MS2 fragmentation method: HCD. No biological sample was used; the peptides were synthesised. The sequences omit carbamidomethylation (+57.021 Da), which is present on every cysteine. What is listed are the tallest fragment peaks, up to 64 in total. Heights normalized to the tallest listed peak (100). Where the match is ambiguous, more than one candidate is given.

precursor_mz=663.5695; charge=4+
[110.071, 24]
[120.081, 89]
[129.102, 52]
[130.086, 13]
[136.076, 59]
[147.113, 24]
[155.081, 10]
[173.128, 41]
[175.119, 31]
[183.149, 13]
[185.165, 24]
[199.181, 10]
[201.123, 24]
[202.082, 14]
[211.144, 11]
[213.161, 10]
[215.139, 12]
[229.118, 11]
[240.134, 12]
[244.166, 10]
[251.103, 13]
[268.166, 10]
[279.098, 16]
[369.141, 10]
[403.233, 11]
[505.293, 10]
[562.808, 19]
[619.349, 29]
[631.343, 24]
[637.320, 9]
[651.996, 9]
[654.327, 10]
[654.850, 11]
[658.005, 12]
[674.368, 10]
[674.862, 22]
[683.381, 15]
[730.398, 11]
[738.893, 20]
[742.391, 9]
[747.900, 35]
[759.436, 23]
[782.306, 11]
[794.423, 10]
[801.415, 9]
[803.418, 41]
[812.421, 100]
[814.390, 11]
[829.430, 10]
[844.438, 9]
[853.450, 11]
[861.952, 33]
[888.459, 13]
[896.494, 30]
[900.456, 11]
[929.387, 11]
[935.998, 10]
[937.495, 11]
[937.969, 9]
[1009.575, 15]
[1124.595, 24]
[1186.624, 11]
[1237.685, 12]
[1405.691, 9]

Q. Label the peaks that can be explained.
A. y1 at 175.119; y3 at 403.233; y5 at 631.343; y6 at 759.436; y7 at 896.494; y8 at 1009.575; y8^2+ at 505.293; y9 at 1124.595; y9^2+ at 562.808; y10 at 1237.685; y10^2+ at 619.349; y11^2+ at 683.381; y12^2+ at 747.900; y13^2+ at 812.421; y14^2+ at 861.952; b2 at 279.098; b7 at 782.306; y11-H2O^2+ at 674.368; y11-NH3^2+ at 674.862; y12-H2O^2+ at 738.893; y13-H2O^2+ at 803.418; y14-NH3^2+ at 853.450; a2 at 251.103; internal-VI-CO at 185.165; internal-VE-CO at 201.123; internal-SN at 202.082; internal-VI at 213.161; internal-VE at 229.118; immonium H at 110.071; immonium F at 120.081; immonium Y at 136.076

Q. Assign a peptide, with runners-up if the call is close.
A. YDSNTSNFVEEQIDLHKEVIDR
Estimated confidence: 99%

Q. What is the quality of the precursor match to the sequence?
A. We calculate m/z 663.5700, so the error is -0.8 ppm.

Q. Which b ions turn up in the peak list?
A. b2 and b7.

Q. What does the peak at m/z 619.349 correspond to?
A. m/z 619.349 represents y10^2+, namely the last 10 residues (IDLHKEVIDR), charge 2+.